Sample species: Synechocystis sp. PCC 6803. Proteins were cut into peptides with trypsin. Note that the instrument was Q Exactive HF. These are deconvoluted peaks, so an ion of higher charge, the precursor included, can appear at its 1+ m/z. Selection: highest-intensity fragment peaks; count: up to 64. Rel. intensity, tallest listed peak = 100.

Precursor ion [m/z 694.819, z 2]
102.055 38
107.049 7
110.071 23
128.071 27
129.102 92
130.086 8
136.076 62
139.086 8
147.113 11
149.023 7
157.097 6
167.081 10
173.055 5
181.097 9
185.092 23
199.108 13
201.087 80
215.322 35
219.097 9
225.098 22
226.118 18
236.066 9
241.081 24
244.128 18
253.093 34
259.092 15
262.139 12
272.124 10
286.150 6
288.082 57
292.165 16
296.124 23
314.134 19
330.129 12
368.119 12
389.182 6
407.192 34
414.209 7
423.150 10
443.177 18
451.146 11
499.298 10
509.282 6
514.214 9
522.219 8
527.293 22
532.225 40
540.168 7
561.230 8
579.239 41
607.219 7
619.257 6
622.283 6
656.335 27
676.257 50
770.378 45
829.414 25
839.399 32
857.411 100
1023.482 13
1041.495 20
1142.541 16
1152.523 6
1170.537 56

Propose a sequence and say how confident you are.
ERQLENSPSEEA (0.99)

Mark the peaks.
857.411 -> b7 | 201.087 -> y2-H2O | 1170.537 -> b10 | 770.378 -> b6 | 532.225 -> y5 | 102.055 -> a1 | 839.399 -> b7-H2O | 656.335 -> b5 | 829.414 -> a7 | 296.124 -> PSE-H2O internal | 527.293 -> b4 | 1041.495 -> b9 | 314.134 -> PSE internal | 443.177 -> PSEE internal | 1142.541 -> a10 | 1023.482 -> b9-H2O | 330.129 -> y3-H2O | 272.124 -> SPS internal | 499.298 -> a4 | 219.097 -> y2 | 514.214 -> y5-H2O | 414.209 -> b3 | 286.150 -> b2 | 509.282 -> b4-H2O | 619.257 -> y6 | 1152.523 -> b10-H2O

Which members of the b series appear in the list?
b2, b3, b4, b5, b6, b7, b9 and b10.